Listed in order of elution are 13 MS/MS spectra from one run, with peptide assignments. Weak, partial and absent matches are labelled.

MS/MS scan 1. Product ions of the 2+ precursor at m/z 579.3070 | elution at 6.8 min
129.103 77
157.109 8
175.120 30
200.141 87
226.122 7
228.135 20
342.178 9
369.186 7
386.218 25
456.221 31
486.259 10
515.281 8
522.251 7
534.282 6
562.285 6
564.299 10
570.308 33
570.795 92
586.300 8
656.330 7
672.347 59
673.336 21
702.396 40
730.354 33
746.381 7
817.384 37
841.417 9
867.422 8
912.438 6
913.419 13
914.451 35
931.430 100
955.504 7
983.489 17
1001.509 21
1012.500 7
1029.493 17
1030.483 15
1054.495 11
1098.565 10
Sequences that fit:
#1 RSPDSIGQAAR (confidence 0.99)
Theoretical neutral mass: 1156.5949 Da | Taxon: Acididesulfobacillus acetoxydans | Residues whose order the peaks leave open: P3-D4, S5-I6, G7-Q8
Peak identities: y1 = 175.120, y7 = 702.396, y9 = 914.451, y10 = 1001.509, b4 = 456.221, b6 = 656.330, b8 = 841.417, b9 = 912.438, b10 = 983.489, y1-H2O = 157.109, prec-H2O^2 = 570.308, prec-NH3^2 = 570.795

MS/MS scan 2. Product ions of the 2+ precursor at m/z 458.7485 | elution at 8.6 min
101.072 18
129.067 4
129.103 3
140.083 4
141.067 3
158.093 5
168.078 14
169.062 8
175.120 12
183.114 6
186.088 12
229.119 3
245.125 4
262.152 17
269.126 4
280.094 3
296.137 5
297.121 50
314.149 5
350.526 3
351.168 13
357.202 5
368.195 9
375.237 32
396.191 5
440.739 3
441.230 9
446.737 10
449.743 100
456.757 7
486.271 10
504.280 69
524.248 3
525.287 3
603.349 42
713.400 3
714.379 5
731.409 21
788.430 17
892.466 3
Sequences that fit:
#1 QGQVELSR (confidence 0.99)
Theoretical neutral mass: 915.4774 Da | Taxon: Acididesulfobacillus acetoxydans | Residues whose order the peaks leave open: none
Peak identities: y1 = 175.120, y2 = 262.152, y3 = 375.237, y4 = 504.280, y5 = 603.349, y6 = 731.409, y7 = 788.430, b2 = 186.088, b3 = 314.149, y2-NH3 = 245.125, y4-H2O = 486.271, y6-H2O = 713.400, y6-NH3 = 714.379, y6-H2O^2 = 357.202, b2-H2O = 168.078, b2-NH3 = 169.062, b3-H2O = 296.137, b3-NH3 = 297.121, b4-NH3 = 396.191, b5-H2O = 524.248, a1 = 101.072, a2 = 158.093, prec-H2O^2 = 449.743, int. VE = 229.119

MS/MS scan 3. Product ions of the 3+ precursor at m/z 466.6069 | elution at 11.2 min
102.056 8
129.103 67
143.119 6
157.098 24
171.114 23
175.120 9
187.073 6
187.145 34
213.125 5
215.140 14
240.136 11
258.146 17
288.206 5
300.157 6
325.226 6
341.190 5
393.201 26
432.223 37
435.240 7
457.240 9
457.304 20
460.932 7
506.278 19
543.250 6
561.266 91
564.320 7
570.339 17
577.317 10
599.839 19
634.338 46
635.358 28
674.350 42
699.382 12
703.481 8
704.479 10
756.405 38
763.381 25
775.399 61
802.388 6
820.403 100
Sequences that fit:
#1 KAAAQALAGLGDRR (confidence 0.90)
Theoretical neutral mass: 1396.7899 Da | Taxon: Acididesulfobacillus acetoxydans | Residues whose order the peaks leave open: A4-R13
Peak identities: y1 = 175.120, y11^2 = 564.320, y12^2 = 599.839, y13^2 = 635.358, prec-NH3^3 = 460.932
Likely interfering peptide: IGEGAAM[Oxidation]IR/2 at m/z 467.25, with b2 = 171.114, y2 = 288.206, b3 = 300.157, y3 = 435.240, y4 = 506.278, y5 = 577.317, y6 = 634.338, y7 = 763.381, y8 = 820.403

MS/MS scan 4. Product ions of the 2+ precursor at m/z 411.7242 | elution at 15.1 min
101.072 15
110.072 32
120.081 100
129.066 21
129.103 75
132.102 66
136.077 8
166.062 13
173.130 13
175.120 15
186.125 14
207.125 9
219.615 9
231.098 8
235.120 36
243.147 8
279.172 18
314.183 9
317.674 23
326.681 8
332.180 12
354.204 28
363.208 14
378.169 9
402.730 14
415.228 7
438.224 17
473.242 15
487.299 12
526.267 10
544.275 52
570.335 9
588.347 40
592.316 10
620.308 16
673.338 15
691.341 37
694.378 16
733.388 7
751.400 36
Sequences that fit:
#1 AGGKTEFI (confidence 0.99)
Theoretical neutral mass: 821.4283 Da | Taxon: Acididesulfobacillus acetoxydans | Residues whose order the peaks leave open: G3-K4
Peak identities: y1 = 132.102, y2 = 279.172, y6 = 694.378, y7 = 751.400, b2 = 129.066, b4 = 314.183, b5 = 415.228, b6 = 544.275, b7 = 691.341, y7-H2O = 733.388, b6-H2O = 526.267, b7-H2O = 673.338, a2 = 101.072, int. GK = 186.125, int. TE = 231.098, int. GGK = 243.147, int. TEF = 378.169, imm F = 120.081

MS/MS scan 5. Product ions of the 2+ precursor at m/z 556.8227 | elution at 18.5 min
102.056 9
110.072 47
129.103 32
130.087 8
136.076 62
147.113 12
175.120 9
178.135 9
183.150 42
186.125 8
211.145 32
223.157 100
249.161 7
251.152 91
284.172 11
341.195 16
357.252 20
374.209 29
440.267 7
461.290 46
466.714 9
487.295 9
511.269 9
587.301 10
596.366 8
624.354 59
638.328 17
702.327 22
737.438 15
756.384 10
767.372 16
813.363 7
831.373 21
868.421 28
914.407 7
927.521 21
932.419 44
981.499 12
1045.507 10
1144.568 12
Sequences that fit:
#1 GKGDLGLDPLK (confidence 0.90)
Theoretical neutral mass: 1111.6237 Da | Taxon: Acididesulfobacillus acetoxydans | Residues whose order the peaks leave open: G1-K2, G3-D8, P9-L10
Peak identities: y1 = 147.113, y3 = 357.252, y9 = 927.521, b2 = 186.125, y1-H2O = 129.103, y1-NH3 = 130.087
Likely interfering peptide: HIPIYLTEDM[Oxidation]VGHK/3 at m/z 556.96, with b2 = 251.152, y2 = 284.172, y3 = 341.195, y4 = 440.267, b4 = 461.290, y5 = 587.301, b5 = 624.354, y6 = 702.327, b6 = 737.438, y7 = 831.373, y8 = 932.419, y9 = 1045.507

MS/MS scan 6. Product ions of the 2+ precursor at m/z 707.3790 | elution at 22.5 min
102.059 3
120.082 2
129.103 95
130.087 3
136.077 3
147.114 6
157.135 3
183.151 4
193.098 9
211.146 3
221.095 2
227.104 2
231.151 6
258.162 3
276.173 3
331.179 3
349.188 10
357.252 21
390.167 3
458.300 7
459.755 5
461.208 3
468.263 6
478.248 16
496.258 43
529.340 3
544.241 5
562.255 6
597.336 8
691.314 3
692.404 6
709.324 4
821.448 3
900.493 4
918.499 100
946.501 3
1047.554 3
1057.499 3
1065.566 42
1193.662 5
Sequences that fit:
#1 GYKFPEYATPIK (confidence 0.99)
Theoretical neutral mass: 1412.7340 Da | Taxon: Acididesulfobacillus acetoxydans | Residues whose order the peaks leave open: G1-Y2, P10-I11
Peak identities: y1 = 147.114, y3 = 357.252, y4 = 458.300, y5 = 529.340, y6 = 692.404, y7 = 821.448, y8 = 918.499, y8^2 = 459.755, y9 = 1065.566, y10 = 1193.662, y10^2 = 597.336, b2 = 221.095, b3 = 349.188, b4 = 496.258, b9 = 1057.499, y1-H2O = 129.103, y1-NH3 = 130.087, y8-H2O = 900.493, y9-H2O = 1047.554, b3-H2O = 331.179, b4-H2O = 478.248, a2 = 193.098, a4 = 468.263, int. PI-CO = 183.151, int. PI = 211.146, int. PE = 227.104, int. KF = 276.173, int. PEY = 390.167, int. PEYA = 461.208, int. PEYAT = 562.255, imm F = 120.082, imm Y = 136.077

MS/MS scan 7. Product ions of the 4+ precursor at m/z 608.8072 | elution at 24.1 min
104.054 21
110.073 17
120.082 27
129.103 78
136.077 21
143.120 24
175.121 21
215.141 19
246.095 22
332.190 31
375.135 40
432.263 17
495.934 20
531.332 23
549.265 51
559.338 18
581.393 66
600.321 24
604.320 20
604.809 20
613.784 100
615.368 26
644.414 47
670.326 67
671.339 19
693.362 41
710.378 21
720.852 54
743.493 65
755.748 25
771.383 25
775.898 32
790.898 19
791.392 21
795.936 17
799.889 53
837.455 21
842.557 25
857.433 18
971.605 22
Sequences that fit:
#1 M[Oxidation]KIAVSSTGTTLESTMDQRFGR (confidence 0.90)
Theoretical neutral mass: 2431.1835 Da | Taxon: Acididesulfobacillus acetoxydans | Residues whose order the peaks leave open: M1-V5, S6-T8, S14-D17, Q18-G21
Peak identities: y1 = 175.121, y5^2 = 332.190, y9^2 = 549.265, y10^2 = 613.784, y11^2 = 670.326, y12^2 = 720.852, y13^2 = 771.383, y14^2 = 799.889, b5 = 559.338, y14-H2O^2 = 790.898, a5 = 531.332, int. MDQ = 375.135, imm M = 104.054, imm F = 120.082

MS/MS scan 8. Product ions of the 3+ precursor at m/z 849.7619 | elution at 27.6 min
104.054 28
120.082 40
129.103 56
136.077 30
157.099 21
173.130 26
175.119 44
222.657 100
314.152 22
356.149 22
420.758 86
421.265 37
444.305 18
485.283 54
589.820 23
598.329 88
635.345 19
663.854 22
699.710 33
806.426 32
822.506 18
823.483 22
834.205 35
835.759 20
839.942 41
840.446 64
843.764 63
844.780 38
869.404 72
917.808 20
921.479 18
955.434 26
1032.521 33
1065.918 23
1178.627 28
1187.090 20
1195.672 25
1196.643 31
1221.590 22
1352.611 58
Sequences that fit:
#1 MGFDRVYPPGTMPEEPIADLRR (confidence 0.90)
Theoretical neutral mass: 2546.2410 Da | Taxon: Acididesulfobacillus acetoxydans | Residues whose order the peaks leave open: M1-V6, P8-T11, P13-E14, P16-D19, L20-R21
Peak identities: y1 = 175.119, y3 = 444.305, y3^2 = 222.657, y7^2 = 420.758, y8^2 = 485.283, y10 = 1195.672, y10^2 = 598.329, y11^2 = 663.854, y15^2 = 839.942, y16^2 = 921.479, b7 = 869.404, b11 = 1221.590, b12 = 1352.611, b21^2 = 1187.090, y7-H2O = 822.506, y7-NH3 = 823.483, y10-NH3 = 1178.627, y10-NH3^2 = 589.820, prec-H2O^3 = 843.764, int. PEE = 356.149, imm M = 104.054, imm F = 120.082, imm Y = 136.077, y15^2 isotope = 840.446

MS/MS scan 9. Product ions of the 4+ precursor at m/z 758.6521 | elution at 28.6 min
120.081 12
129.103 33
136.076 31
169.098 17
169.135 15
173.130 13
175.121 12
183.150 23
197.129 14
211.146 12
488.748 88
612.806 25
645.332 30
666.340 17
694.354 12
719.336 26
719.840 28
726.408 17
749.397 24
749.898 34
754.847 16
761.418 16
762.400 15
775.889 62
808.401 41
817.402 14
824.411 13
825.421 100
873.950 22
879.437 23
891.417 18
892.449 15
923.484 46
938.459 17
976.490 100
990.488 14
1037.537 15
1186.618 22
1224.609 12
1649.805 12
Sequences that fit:
#1 AYAAQKEGRFDAEIVPVPLPAYGQGVER (confidence 0.90)
Theoretical neutral mass: 3030.5563 Da | Taxon: Acididesulfobacillus acetoxydans | Residues whose order the peaks leave open: A1-I14, P18-L19, G23-E27
Peak identities: y1 = 175.121, y6 = 645.332, y7 = 808.401, y8 = 879.437, y9 = 976.490, y9^2 = 488.748, y11 = 1186.618, b14^2 = 775.889, b15^2 = 825.421, b16^2 = 873.950, b17^2 = 923.484, int. PA = 169.098, int. VP-CO = 169.135, int. PL-CO = 183.150, int. VP = 197.129, int. PL = 211.146, imm F = 120.081, imm Y = 136.076

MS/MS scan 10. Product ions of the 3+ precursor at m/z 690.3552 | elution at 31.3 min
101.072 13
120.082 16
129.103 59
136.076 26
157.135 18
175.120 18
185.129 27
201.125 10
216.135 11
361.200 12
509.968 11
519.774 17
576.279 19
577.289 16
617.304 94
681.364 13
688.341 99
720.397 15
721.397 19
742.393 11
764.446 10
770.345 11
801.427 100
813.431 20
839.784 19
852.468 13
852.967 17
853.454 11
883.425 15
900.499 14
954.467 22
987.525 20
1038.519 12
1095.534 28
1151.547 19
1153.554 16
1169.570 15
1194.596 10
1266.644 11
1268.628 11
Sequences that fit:
#1 SKYFEDLAQSVIAGQQER (confidence 0.99)
Theoretical neutral mass: 2068.0225 Da | Taxon: Acididesulfobacillus acetoxydans | Residues whose order the peaks leave open: S1-K2, Y3-D6, G14-E17
Peak identities: y1 = 175.120, y5 = 617.304, y6 = 688.341, y7 = 801.427, y8 = 900.499, y9 = 987.525, b2 = 216.135, b6 = 770.345, b7 = 883.425, b8 = 954.467, b10 = 1169.570, b11 = 1268.628, b10-H2O = 1151.547, b10-H2O^2 = 576.279, int. LA-CO = 157.135, int. LA = 185.129, imm Q = 101.072, imm F = 120.082, imm Y = 136.076

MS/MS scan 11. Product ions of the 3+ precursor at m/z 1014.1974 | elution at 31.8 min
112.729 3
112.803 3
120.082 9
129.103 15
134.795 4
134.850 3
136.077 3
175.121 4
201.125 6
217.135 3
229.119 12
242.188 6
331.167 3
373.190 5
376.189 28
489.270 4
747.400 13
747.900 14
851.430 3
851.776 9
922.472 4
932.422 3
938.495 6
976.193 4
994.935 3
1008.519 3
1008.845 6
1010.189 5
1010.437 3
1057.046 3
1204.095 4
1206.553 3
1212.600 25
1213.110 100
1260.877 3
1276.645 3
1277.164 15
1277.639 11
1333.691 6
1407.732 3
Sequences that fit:
#1 DIFLKPNTENIFDFRGPEAKEQLYR (confidence 0.90)
Theoretical neutral mass: 3039.5454 Da | Taxon: Acididesulfobacillus acetoxydans | Residues whose order the peaks leave open: D1-I2, P6-D13, F14-Y24
Peak identities: y1 = 175.121, y12^2 = 747.400, y20^2 = 1212.600, y21^2 = 1276.645, b2 = 229.119, b3 = 376.189, b4 = 489.270, y20-NH3^2 = 1204.095, a2 = 201.125, prec-NH3^3 = 1008.519, imm F = 120.082, imm Y = 136.077, y12^2 isotope = 747.900, prec-NH3^3 isotope = 1008.845

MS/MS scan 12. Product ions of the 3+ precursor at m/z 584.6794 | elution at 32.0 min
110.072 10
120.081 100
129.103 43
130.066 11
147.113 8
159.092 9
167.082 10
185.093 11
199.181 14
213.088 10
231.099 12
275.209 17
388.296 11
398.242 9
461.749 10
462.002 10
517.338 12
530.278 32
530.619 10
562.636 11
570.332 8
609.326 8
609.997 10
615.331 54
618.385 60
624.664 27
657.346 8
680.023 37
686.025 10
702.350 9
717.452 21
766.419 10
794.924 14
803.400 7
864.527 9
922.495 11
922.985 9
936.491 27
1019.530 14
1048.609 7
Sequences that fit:
#1 LILAPGLLSATTAPNSGR (confidence 0.60)
Peak identities: y5 = 530.278, y7 = 702.350, y8 = 803.400, a2 = 199.181

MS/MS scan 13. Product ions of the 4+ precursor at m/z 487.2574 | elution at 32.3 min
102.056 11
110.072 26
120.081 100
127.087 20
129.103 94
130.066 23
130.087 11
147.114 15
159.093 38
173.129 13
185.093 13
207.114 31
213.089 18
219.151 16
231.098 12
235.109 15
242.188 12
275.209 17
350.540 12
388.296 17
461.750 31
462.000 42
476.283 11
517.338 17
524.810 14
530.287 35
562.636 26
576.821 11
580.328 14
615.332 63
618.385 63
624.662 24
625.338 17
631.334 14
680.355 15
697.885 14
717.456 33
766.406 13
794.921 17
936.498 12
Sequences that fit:
#1 AMLNYLKELDFNRYR (confidence 0.55)
Peak identities: b9-NH3^2 = 530.287, imm E = 102.056, imm F = 120.081

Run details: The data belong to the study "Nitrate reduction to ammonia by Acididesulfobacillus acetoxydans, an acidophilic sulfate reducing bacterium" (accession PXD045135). The sample derives from Acididesulfobacillus acetoxydans. The sample: strain: DSM 29876; material: cells; medium: anoxic basal medium with glycerol and yeast extract; time: mid-exponential phase; treatment: sulfate as electron acceptor (20 mM sulfate). The proteins underwent trypsin digestion. Fragmentation: HCD; instrument: Orbitrap Exploris 480.